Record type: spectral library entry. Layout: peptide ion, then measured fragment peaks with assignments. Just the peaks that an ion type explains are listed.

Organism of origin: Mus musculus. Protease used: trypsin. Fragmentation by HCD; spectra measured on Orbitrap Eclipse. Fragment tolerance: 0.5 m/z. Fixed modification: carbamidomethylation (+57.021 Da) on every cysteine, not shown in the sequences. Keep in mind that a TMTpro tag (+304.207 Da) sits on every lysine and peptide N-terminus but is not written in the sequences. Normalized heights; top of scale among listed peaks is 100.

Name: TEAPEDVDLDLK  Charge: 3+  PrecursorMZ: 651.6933
606.47, 100 b3
451.38, 93 y1
679.59, 45 y3
564.40, 43 y2
947.65, 39 b6
535.37, 27 b2
1161.80, 27 b8
832.69, 17 b5
907.80, 11 y5
578.34, 11 a3
607.62, 11 b3 isotope
948.56, 8 b6 isotope
1046.74, 8 b7
792.74, 7 y4
Confidence: 0.99

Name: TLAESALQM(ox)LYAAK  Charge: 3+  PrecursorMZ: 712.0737
593.53, 100 y3
633.63, 99 b9^2+
522.52, 76 y2
451.38, 76 y1
756.64, 71 y4
990.75, 42 b7
495.91, 38 b7^2+
439.35, 28 b6^2+
859.61, 24 b6-18
519.50, 19 b2
869.65, 19 y5
806.65, 18 b5
1118.88, 17 b8
505.49, 17 y2-17
788.50, 16 b5-18
Confidence: 0.99